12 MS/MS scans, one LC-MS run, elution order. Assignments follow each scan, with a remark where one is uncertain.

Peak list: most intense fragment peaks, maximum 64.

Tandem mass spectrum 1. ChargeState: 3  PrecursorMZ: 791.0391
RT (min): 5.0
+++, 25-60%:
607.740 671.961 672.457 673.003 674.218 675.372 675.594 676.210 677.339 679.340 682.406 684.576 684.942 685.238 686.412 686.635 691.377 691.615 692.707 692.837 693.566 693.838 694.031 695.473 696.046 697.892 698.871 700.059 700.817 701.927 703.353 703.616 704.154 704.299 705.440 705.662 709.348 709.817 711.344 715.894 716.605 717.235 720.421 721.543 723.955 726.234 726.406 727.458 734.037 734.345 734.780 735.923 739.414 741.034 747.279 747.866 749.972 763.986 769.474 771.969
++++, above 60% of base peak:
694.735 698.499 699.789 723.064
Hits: no peptide assigned
Neutral mass: 2370.095 Da

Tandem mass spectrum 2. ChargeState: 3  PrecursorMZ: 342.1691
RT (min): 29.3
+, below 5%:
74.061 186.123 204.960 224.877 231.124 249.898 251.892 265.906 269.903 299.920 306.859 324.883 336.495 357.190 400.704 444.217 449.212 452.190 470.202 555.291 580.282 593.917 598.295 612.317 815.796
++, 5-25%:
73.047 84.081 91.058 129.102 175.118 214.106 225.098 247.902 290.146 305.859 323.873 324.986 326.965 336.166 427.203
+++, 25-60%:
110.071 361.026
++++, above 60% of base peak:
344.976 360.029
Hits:
1) HSSTGKHDR (high, 99%)
Molecular formula: C40H65N17O15; Neutral mass: 1023.485 Da
Peak assignments: 175.118 [y1]; 290.146 [y2]; 427.203 [y3]; 214.106 [y3++]; 555.291 [y4]; 612.317 [y5]; 357.190 [y6++]; 400.704 [y7++]; 444.217 [y8++]; 225.098 [b2]; 470.202 [b5]; 598.295 [b6]; 452.190 [b5-H2O]; 580.282 [b6-H2O]; 336.166 [precursor-H2O+++]; 336.495 [precursor-NH3+++]; 74.061 [immonium T]; 84.081 [immonium K-NH3]; 110.071 [immonium H]

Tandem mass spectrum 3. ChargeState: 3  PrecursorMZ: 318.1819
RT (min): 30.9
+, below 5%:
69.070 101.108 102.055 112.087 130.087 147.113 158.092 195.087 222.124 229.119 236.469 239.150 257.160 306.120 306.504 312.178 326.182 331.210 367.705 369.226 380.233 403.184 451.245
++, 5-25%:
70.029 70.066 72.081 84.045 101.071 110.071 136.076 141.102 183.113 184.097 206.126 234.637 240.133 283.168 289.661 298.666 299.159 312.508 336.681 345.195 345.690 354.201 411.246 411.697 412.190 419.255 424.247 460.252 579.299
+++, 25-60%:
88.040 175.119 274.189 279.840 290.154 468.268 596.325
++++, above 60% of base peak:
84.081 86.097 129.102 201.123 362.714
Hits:
1) DLKQGHVR (high, 99%)
Molecular formula: C40H69N15O12; Neutral mass: 951.524 Da
Peak assignments: 175.119 [y1]; 274.189 [y2]; 411.246 [y3]; 206.126 [y3++]; 468.268 [y4]; 234.637 [y4++]; 596.325 [y5]; 298.666 [y5++]; 362.714 [y6++]; 419.255 [y7++]; 279.840 [y7+++]; 229.119 [b2]; 158.092 [y1-NH3]; 257.160 [y2-NH3]; 451.245 [y4-NH3]; 579.299 [y5-NH3]; 290.154 [y5-NH3++]; 354.201 [y6-NH3++]; 88.040 [a1]; 201.123 [a2]; 312.178 [precursor-H2O+++]; 312.508 [precursor-NH3+++]; 195.087 [int. GH]; 72.081 [immonium V]; 84.045 [immonium Q-NH3]; 84.081 [immonium K-NH3]; 86.097 [immonium L/I]; 101.071 [immonium Q]; 101.108 [immonium K]; 110.071 [immonium H]; 112.087 [immonium R-NH3]

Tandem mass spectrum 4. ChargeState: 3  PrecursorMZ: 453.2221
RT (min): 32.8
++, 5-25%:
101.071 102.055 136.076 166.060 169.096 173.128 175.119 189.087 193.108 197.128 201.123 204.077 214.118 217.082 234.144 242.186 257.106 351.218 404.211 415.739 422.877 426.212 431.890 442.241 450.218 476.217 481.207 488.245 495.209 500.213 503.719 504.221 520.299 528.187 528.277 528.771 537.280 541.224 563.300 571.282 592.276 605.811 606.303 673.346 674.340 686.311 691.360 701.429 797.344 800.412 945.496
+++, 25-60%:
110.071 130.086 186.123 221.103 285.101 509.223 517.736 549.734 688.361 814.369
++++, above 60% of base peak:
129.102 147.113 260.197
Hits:
1) M[Oxidation]HQDEGLRDLK (high, 98%)
Molecular formula: C55H92N18O20S; Neutral mass: 1356.644 Da
Peak assignments: 147.113 [y1]; 260.197 [y2]; 701.429 [y6]; 351.218 [y6++]; 415.739 [y7++]; 945.496 [y8]; 537.280 [y9++]; 605.811 [y10++]; 404.211 [y10+++]; 285.101 [b2]; 528.187 [b4]; 549.734 [b9++]; 129.102 [y1-H2O]; 130.086 [y1-NH3]; 242.186 [y2-H2O]; 528.277 [y9-H2O++]; 528.771 [y9-NH3++]; 221.103 [b2-CH4SO]; 541.224 [b9-NH3++]; 257.106 [a2]; 431.890 [precursor-CH4SO+++]; 442.241 [int. GLRD]; 101.071 [immonium Q]; 102.055 [immonium E]; 110.071 [immonium H]

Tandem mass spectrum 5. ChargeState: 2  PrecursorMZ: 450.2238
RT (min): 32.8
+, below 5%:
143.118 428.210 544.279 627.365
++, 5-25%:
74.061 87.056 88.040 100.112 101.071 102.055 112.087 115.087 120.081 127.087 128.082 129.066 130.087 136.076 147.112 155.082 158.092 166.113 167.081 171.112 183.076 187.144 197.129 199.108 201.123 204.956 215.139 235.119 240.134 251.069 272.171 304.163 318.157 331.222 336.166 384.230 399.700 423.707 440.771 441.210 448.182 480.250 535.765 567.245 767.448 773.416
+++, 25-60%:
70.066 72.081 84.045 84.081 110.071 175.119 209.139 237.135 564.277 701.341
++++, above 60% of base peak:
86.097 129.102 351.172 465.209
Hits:
1) TPHEIM[Oxidation]R (high, 99%)
Molecular formula: C37H62N12O12S; Neutral mass: 898.433 Da
Peak assignments: 175.119 [y1]; 564.277 [y4]; 701.341 [y5]; 351.172 [y5++]; 399.700 [y6++]; 199.108 [b2]; 336.166 [b3]; 465.209 [b4]; 158.092 [y1-NH3]; 318.157 [b3-H2O]; 74.061 [a1]; 171.112 [a2]; 235.119 [int. PH]; 70.066 [immonium P]; 84.045 [immonium E-H2O]; 86.097 [immonium L/I]; 102.055 [immonium E]; 110.071 [immonium H]; 112.087 [immonium R-NH3]

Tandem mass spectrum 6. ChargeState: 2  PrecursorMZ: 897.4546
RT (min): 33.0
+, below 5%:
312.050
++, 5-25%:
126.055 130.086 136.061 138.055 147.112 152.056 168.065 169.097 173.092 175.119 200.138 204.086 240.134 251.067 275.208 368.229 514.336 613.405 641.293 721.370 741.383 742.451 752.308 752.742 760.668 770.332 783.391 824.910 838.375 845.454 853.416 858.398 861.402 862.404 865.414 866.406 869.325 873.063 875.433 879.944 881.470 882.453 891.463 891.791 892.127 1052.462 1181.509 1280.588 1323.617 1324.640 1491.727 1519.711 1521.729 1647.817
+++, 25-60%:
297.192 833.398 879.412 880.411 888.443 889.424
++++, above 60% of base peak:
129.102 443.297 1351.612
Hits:
1) TASFSESRADEVAPAKK (high, 99%)
Molecular formula: C76H124N22O28; Neutral mass: 1792.895 Da
Peak assignments: 147.112 [y1]; 275.208 [y2]; 443.297 [y4]; 514.336 [y5]; 613.405 [y6]; 742.451 [y7]; 173.092 [b2]; 866.406 [b8]; 1052.462 [b10]; 1181.509 [b11]; 1280.588 [b12]; 1351.612 [b13]; 1519.711 [b15]; 1647.817 [b16]; 129.102 [y1-H2O]; 130.086 [y1-NH3]; 1323.617 [a13]; 888.443 [precursor-H2O++]; 240.134 [int. APA]; 297.192 [int. PAK]; 368.229 [int. APAK]

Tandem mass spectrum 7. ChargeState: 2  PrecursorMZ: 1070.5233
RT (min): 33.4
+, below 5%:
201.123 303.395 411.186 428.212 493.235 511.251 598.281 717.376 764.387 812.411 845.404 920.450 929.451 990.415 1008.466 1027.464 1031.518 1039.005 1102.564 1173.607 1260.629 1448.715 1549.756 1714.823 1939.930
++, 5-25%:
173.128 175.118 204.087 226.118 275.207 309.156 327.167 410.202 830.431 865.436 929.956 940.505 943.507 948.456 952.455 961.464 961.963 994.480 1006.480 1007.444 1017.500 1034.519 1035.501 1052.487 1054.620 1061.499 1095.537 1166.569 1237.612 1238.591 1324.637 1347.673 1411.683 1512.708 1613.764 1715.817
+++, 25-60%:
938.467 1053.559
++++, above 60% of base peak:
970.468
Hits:
1) TVPGATTTSSAATETM[Oxidation]ENVKK (high, 99%)
Molecular formula: C87H150N24O36S; Neutral mass: 2139.032 Da
Peak assignments: 275.207 [y2]; 764.387 [y6]; 865.436 [y7]; 994.480 [y8]; 1095.537 [y9]; 1166.569 [y10]; 1237.612 [y11]; 1324.637 [y12]; 1411.683 [y13]; 1512.708 [y14]; 1613.764 [y15]; 1714.823 [y16]; 1939.930 [y19]; 970.468 [y19++]; 201.123 [b2]; 1173.607 [y11-CH4SO]; 1347.673 [y13-CH4SO]; 1448.715 [y14-CH4SO]; 938.467 [y19-CH4SO++]; 961.464 [y19-H2O++]; 961.963 [y19-NH3++]; 173.128 [a2]; 1061.499 [precursor-H2O++]; 226.118 [int. PGA]; 327.167 [int. PGAT]; 428.212 [int. PGATT]; 1715.817 [y16 isotope]

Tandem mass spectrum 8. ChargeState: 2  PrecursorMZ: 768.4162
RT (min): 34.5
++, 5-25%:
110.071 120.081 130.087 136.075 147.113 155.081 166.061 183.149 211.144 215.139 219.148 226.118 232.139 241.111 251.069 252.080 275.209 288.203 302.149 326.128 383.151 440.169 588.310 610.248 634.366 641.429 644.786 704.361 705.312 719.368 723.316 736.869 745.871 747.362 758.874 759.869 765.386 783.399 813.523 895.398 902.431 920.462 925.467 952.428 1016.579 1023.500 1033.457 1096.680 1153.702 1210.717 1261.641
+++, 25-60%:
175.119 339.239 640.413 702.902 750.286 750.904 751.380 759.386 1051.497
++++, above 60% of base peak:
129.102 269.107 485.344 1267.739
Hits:
1) MHGGGPSVTAGVPLKK (fairly high, 90%)
Molecular formula: C67H114N20O19S; Neutral mass: 1534.818 Da
Peak assignments: 147.113 [y1]; 275.209 [y2]; 485.344 [y4]; 641.429 [y6]; 813.523 [y8]; 1096.680 [y11]; 1153.702 [y12]; 1210.717 [y13]; 1267.739 [y14]; 634.366 [y14++]; 702.902 [y15++]; 269.107 [b2]; 326.128 [b3]; 383.151 [b4]; 440.169 [b5]; 723.316 [b8]; 895.398 [b10]; 952.428 [b11]; 1051.497 [b12]; 1261.641 [b14]; 129.102 [y1-H2O]; 130.087 [y1-NH3]; 705.312 [b8-H2O]; 241.111 [a2]; 1023.500 [a12]; 155.081 [int. GP]; 183.149 [int. PL-CO]; 211.144 [int. PL]; 339.239 [int. PLK]; 110.071 [immonium H]

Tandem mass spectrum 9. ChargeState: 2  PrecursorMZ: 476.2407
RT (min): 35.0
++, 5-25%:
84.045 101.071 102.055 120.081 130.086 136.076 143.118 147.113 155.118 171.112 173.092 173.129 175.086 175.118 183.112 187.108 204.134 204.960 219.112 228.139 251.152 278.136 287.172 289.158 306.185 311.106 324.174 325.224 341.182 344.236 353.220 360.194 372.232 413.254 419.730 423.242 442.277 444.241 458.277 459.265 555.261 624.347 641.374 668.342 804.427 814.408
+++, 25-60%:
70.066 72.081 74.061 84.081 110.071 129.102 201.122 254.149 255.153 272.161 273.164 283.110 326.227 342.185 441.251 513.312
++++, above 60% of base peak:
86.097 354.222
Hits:
1) M[Oxidation]YQIPQR (fairly high, 95%)
Molecular formula: C41H66N12O12S; Neutral mass: 950.467 Da
Peak assignments: 175.118 [y1]; 513.312 [y4]; 641.374 [y5]; 804.427 [y6]; 311.106 [b2]; 624.347 [y5-NH3]; 283.110 [a2]; 444.241 [precursor-CH4SO++]; 70.066 [immonium P]; 84.045 [immonium Q-NH3]; 86.097 [immonium L/I]; 101.071 [immonium Q]; 136.076 [immonium Y]

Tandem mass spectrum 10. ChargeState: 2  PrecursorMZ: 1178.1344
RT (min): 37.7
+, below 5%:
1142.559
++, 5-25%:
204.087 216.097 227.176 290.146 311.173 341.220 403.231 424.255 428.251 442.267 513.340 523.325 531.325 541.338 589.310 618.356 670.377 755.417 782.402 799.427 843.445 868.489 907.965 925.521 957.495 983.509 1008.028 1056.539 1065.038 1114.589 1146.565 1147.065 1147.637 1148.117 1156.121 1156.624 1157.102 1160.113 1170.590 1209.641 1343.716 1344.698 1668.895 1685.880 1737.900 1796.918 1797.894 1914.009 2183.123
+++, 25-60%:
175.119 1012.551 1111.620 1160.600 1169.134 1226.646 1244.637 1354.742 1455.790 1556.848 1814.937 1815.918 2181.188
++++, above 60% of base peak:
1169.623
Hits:
1) LLNTVEETTKDVSGLHSKLDR (high, 99%)
Molecular formula: C100H171N29O36; Neutral mass: 2354.254 Da
Peak assignments: 175.119 [y1]; 290.146 [y2]; 403.231 [y3]; 531.325 [y4]; 618.356 [y5]; 755.417 [y6]; 868.489 [y7]; 925.521 [y8]; 1012.551 [y9]; 1111.620 [y10]; 1226.646 [y11]; 1354.742 [y12]; 1455.790 [y13]; 1556.848 [y14]; 1685.880 [y15]; 843.445 [y15++]; 1814.937 [y16]; 907.965 [y16++]; 1914.009 [y17]; 957.495 [y17++]; 1008.028 [y18++]; 1065.038 [y19++]; 227.176 [b2]; 341.220 [b3]; 442.267 [b4]; 541.338 [b5]; 670.377 [b6]; 799.427 [b7]; 1244.637 [b11]; 1343.716 [b12]; 1737.900 [b16]; 1796.918 [y16-H2O]; 1797.894 [y16-NH3]; 1056.539 [y19-NH3++]; 424.255 [b4-H2O]; 523.325 [b5-H2O]; 782.402 [b7-NH3]; 983.509 [b9-H2O]; 513.340 [a5]; 1169.134 [precursor-H2O++]; 1169.623 [precursor-NH3++]; 216.097 [int. NT]; 428.251 [int. LNTV]

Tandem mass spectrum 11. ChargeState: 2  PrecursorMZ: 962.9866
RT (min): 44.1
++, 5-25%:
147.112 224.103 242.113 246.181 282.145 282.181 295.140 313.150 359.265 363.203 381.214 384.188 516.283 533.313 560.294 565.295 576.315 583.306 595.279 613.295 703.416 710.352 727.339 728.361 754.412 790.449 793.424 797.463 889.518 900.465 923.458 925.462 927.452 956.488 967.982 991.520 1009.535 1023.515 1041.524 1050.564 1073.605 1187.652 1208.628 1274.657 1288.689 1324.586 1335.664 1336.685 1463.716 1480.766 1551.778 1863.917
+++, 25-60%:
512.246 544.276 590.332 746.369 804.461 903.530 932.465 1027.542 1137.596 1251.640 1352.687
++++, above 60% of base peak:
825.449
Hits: no reliable match
Neutral mass: 1923.959 Da

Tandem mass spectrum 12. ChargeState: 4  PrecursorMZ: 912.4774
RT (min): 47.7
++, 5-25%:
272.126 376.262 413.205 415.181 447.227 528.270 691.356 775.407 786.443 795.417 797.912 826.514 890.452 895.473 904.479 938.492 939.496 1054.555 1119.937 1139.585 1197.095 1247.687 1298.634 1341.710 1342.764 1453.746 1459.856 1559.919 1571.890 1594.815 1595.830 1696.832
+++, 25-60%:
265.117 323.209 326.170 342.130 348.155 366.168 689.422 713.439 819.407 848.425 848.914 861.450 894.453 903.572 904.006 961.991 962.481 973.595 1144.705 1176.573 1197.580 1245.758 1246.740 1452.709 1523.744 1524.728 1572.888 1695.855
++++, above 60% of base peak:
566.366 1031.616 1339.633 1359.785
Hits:
1) TSTPTTDLPIKVDGANINITAAIYDEIQQEMKR (fairly high, 90%)
Molecular formula: C157H260N42O55S; Neutral mass: 3645.880 Da
Peak assignments: 691.356 [y5]; 819.407 [y6]; 1176.573 [y9]; 1339.633 [y10]; 1452.709 [y11]; 1523.744 [y12]; 1594.815 [y13]; 797.912 [y13++]; 1695.855 [y14]; 848.425 [y14++]; 961.991 [y16++]; 1139.585 [y20++]; 1197.095 [y21++]; 1119.937 [y30+++]; 272.126 [b3-H2O]; 326.170 [int. DLP]; 415.181 [int. PTTD]; 528.270 [int. PTTDL]; 1595.830 [y13 isotope]

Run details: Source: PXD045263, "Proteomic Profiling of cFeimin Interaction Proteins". Source organism: Homo sapiens. The study searches for proteins that bind cFeimin in human skeletal muscle cells. Flag-tagged cFeimin was overexpressed by adenoviral infection in HSkMC cells, pulled down with anti-Flag beads after 48 h of differentiation, and two SDS-PAGE gel regions were analysed by mass spectrometry. Sample conditions: strain: HSkMC; material: skeletal muscle cells; genotype: overexpression of Flag-tagged cFeimin; treatment: adenoviral infection; bait Flag-cFeimin; time: 48 h differentiation; extract: anti-Flag (DYKDDDK) agarose pull-down; fraction: gel region 75-150 kDa. Cleaved with trypsin. The fragmentation method was HCD, and the measurements were made on Orbitrap Fusion.